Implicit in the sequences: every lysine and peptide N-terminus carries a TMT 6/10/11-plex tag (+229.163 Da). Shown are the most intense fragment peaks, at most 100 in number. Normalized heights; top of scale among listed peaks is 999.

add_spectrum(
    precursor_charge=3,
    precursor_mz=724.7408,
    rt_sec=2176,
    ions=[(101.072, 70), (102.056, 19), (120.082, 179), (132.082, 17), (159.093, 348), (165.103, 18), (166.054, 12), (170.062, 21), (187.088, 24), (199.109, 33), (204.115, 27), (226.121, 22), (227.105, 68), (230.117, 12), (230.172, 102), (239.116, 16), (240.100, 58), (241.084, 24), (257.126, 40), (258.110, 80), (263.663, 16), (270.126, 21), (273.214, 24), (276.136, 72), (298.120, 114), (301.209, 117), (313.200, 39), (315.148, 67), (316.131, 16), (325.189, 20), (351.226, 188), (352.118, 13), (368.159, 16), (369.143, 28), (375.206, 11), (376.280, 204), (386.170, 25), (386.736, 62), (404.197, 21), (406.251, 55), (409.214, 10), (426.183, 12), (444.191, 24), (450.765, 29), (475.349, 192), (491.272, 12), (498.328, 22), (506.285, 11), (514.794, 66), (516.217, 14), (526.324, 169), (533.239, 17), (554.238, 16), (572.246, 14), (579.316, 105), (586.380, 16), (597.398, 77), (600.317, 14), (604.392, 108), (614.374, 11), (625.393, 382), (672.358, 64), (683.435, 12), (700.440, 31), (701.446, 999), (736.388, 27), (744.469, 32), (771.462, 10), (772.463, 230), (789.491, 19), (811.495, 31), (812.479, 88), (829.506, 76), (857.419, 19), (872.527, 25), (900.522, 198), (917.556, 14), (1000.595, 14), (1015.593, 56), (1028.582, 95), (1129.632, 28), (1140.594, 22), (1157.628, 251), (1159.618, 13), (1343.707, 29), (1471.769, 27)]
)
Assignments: 376.280 = y1, 475.349 = y2, 604.392 = y3, 701.446 = y4, 351.226 = y4++, 829.506 = y5, 1015.593 = y6, 301.209 = b1, 526.324 = b3, 625.393 = b4, 772.463 = b5, 900.522 = b6, 1028.582 = b7, 1157.628 = b8, 1343.707 = b9, 1471.769 = b10, 586.380 = y3-H2O, 683.435 = y4-H2O, 811.495 = y5-H2O, 812.479 = y5-NH3, 406.251 = y5-H2O++, 1140.594 = b8-NH3, 273.214 = a1, 498.328 = a3, 597.398 = a4, 744.469 = a5, 872.527 = a6, 1129.632 = a8, 199.109 = int(PE-CO), 226.121 = int(PQ), 227.105 = int(PE), 230.117 = int(QE-CO), 240.100 = int(QE-H2O), 257.126 = int(QQ), 258.110 = int(QE), 276.136 = int(FQ), 298.120 = int(EW-H2O), 315.148 = int(WQ), 316.131 = int(EW), 325.189 = int(PQV), 368.159 = int(QQE-H2O), 375.206 = int(QVF), 386.170 = int(QQE), 404.197 = int(FQQ), 426.183 = int(QEW-H2O), 444.191 = int(QEW), 533.239 = int(FQQE), 600.317 = int(PQVFQ), 101.072 = imm Q, 102.056 = imm E, 120.082 = imm F, 159.093 = imm W, 230.172 = whole tag
Top candidate: APQVFQQEWQPEVK (firm)
PTMs: only the fixed ones
Molecular formula: C95[13C]8H156N22[15N]2O27
Calculated monoisotopic mass: 2171.1781 Da
Mass error: +10.3 ppm
Explained intensity: 86%
Backbone bonds with an ion: 12 of 13
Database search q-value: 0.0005

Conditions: Proteins were subjected to digestion with trypsin. Fragmentation = HCD.